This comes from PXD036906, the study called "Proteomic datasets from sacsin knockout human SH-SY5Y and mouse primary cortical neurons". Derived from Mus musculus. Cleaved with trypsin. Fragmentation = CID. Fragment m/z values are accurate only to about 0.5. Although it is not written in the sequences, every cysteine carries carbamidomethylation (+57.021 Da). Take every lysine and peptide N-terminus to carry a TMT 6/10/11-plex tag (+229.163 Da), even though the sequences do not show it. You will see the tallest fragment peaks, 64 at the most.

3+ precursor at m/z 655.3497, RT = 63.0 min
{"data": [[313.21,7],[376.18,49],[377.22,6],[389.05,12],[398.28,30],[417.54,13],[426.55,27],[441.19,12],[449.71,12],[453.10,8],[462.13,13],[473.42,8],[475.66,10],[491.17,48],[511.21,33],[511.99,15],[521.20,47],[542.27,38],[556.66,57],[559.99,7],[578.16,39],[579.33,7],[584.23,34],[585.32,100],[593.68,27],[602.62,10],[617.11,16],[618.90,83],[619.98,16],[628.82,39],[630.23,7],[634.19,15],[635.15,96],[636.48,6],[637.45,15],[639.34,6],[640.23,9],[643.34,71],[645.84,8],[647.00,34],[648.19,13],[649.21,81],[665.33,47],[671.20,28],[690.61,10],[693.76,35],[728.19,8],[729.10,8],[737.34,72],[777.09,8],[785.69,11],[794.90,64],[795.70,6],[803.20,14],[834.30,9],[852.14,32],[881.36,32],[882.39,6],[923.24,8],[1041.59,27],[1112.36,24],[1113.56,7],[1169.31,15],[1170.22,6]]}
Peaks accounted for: 376.18 = y1 +K, 491.17 = y2 +D, 578.16 = y3 +S, 635.15 = y4 +G, 398.28 = y5++ +C, 852.14 = y6 +G, 426.55 = y6++, 923.24 = y7 +A, 462.13 = y7++, 542.27 = y8++ +C, 647.00 = y10++ +PL, 690.61 = y11++ +S, 584.23 = b3 +LLQ, 671.20 = b4 +S, 881.36 = b6 +PL, 441.19 = b6++, 521.20 = b7++ +C, 1112.36 = b8 +A, 556.66 = b8++, 585.32 = b9++ +G, 665.33 = b10++ +C, 693.76 = b11++ +G, 737.34 = b12++ +S, 794.90 = b13++ +D, 617.11 = y4-H2O, 834.30 = y6-H2O, 453.10 = y7-H2O++, 728.19 = b12-H2O++, 785.69 = b13-H2O++, 649.21 = prec-H2O+++, 377.22 = y1 isotope, 579.33 = y3 isotope, 882.39 = b6 isotope, 1113.56 = b8 isotope
Suggested sequence: LLQSPLCAGCGSDK (prob. 99%)
PTMs: only the fixed ones | Chemical formula: C77[13C]8H144N20[15N]2O26S2 | Theoretical neutral mass: 1963.0273 Da | Share of listed intensity explained: 68% | Bonds covered: 10 of 13 | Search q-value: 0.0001 | Source protein: Anaphase-promoting complex subunit 2 (Anapc2, Q8BZQ7) | Protein positions: 230-243 | Measured neutral mass: 1963.027 Da | Stretches of unproven order: L1-Q3, P5-L6